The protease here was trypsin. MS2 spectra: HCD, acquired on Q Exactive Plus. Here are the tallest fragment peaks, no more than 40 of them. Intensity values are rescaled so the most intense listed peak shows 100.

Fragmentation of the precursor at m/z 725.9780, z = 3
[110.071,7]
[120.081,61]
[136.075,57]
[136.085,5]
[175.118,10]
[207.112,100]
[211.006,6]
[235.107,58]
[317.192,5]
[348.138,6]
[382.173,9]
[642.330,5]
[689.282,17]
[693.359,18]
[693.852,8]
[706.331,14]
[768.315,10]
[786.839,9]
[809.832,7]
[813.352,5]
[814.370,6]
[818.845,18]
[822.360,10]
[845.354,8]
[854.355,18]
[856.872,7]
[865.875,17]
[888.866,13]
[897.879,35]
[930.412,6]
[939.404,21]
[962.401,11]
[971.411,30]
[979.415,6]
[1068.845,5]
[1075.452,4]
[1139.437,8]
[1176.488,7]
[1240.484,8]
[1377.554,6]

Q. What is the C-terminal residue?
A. Arginine (R).

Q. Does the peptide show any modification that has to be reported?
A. Yes, namely carbamidomethylation on C11 and oxidation on M18.

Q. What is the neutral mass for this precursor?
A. Multiplying (m/z − 1.00728) by 3 gives a neutral mass of 2174.912 Da.

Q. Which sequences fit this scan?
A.
1) AYFSATSAHTC(cam)TGDGNAM(ox)AAR, 99%

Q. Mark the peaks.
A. 175.118 y1, 317.192 y3, 706.331 y7, 979.415 y10, 1139.437 y11, 1240.484 y12, 1377.554 y13, 689.282 y13++, 768.315 y15++, 818.845 y16++, 854.355 y17++, 897.879 y18++, 971.411 y19++, 235.107 b2, 382.173 b3, 642.330 y7-CH4SO, 962.401 y10-NH3, 1075.452 y11-CH4SO, 786.839 y16-CH4SO++, 809.832 y16-H2O++, 822.360 y17-CH4SO++, 845.354 y17-H2O++, 865.875 y18-CH4SO++, 888.866 y18-H2O++, 939.404 y19-CH4SO++, 207.112 a2, 110.071 imm H, 120.081 imm F, 136.075 imm Y